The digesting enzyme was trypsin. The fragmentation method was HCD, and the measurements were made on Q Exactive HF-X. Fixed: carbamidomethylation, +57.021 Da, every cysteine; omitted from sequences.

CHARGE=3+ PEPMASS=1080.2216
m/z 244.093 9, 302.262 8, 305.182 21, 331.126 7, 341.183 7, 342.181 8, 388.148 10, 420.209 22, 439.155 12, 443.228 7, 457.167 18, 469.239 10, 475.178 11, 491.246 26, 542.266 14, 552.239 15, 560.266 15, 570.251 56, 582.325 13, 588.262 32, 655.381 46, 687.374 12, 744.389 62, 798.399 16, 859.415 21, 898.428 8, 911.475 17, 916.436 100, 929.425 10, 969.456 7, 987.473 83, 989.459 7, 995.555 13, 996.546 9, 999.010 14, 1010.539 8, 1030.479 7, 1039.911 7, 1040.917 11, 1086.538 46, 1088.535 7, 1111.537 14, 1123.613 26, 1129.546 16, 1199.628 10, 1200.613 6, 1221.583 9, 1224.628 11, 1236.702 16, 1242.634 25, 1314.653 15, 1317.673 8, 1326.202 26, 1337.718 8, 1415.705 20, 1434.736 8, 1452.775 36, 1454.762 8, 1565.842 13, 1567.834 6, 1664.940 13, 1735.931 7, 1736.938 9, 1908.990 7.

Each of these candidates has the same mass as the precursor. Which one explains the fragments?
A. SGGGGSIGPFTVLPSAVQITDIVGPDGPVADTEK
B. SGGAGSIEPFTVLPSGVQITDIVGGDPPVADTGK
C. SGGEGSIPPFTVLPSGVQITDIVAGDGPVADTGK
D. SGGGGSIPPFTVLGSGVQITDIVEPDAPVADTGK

C fits best.

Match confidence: 99%
Matched peaks:
ion	m/z
y3	305.182
y4	420.209
y5	491.246
y7	687.374
y8	744.389
y9	859.415
y10	916.436
y11	987.473
y12	1086.538
y13	1199.628
y14	1314.653
y15	1415.705
y21^2	999.010
y27^2	1326.202
y30^2	1454.762
b4	331.126
b5	388.148
b6	475.178
b7	588.262
b10	929.425
b11	1030.479
b12	1129.546
b13	1242.634
y10-H2O	898.428
y11-H2O	969.456
y27-NH3^2	1317.673
b6-H2O	457.167
b7-H2O	570.251
b12-H2O	1111.537
b13-H2O	1224.628
a7	560.266
int. GGE	244.093
int. PSGV	341.183
int. PPF	342.181
int. PPFT	443.228
int. PSGVQ	469.239
int. PSGVQI	582.325
int. PPFTVL	655.381